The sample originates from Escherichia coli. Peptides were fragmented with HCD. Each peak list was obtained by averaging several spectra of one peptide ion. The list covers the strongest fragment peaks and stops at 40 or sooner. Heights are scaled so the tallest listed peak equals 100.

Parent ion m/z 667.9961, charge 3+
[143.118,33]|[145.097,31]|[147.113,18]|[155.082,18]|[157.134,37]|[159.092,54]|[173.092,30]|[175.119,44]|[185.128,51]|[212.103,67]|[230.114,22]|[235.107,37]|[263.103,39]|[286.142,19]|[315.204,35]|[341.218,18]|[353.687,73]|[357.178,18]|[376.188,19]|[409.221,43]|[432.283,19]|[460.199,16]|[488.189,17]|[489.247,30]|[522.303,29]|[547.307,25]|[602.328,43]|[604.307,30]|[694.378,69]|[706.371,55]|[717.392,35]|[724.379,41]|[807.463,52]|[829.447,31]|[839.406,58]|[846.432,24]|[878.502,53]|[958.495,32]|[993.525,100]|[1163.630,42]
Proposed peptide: LAVGLYD(+15.99)GMNLDW(+15.99)LAYR - 90%
Modified residues: oxidation on D7 and oxidation on W13 | Theoretical neutral mass: 2000.9666 Da | Intensity explained: 25% | Bond coverage: 7 of 16 | Protein: Tryptophanase (tnaA, P0A853) | Taxon: Escherichia coli
Matched peaks: {"a2": 157.134, "Imm-W": 159.092, "y1": 175.119, "b2": 185.128, "b4": 341.218, "y3": 409.221, "y4": 522.303, "y5": 724.379, "y6": 839.406}